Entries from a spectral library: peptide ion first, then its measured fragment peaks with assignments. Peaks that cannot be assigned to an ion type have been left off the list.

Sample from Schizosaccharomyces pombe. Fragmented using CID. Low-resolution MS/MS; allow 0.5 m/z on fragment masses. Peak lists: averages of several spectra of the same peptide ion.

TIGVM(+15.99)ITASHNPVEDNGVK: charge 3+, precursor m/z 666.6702
{631.50, 9} b6
{633.40, 8} y18^3 or y12^2
{684.50, 3} y13^2
{740.90, 3} y14^2
{814.60, 12} y15^2
{857.40, 4} y8
{892.60, 100} y17^2
How sure: 99%

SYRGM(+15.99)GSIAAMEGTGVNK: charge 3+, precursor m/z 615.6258
{261.20, 14} y2
{417.40, 21} y4
{470.40, 17} b9^2
{489.20, 11} y10^2
{496.90, 36} b10-H2O^2
{505.90, 36} b10^2
{518.30, 19} y5
{562.50, 30} b11-H2O^2
{571.50, 43} b11^2
{575.30, 100} y6
{576.30, 22} y6 13C
{589.50, 11} y12^2
{636.00, 35} b12^2
{664.60, 16} b13^2
{704.40, 54} y7
{715.00, 49} b14^2
{737.30, 10} b7-H2O
{793.20, 69} b16^2
{835.50, 31} y8
{850.20, 25} b17^2
{868.40, 10} b8
{906.50, 21} y9
{939.50, 12} b9
{1010.40, 18} b10
{1011.40, 10} b10 13C
How sure: 99%

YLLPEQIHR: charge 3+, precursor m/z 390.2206
{175.20, 3} y1
{249.10, 18} a2
{277.10, 17} b2 or y4^2
{312.10, 2} y2
{372.30, 7} b3-H2O
{373.30, 1} b3-H2O 13C
{425.30, 3} y3
{446.90, 100} y7^2
{503.40, 6} y8^2
{553.30, 5} y4
{554.40, 2} y4 13C
How sure: 99%

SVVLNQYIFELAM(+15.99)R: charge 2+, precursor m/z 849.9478
{286.00, 20} b3
{322.40, 49} y2
{393.30, 92} y3
{635.30, 61} y5
{782.40, 100} y6
{783.50, 60} y6 13C
{1058.70, 69} y8
{1193.90, 31} b10
{1300.40, 69} y10
How sure: 99%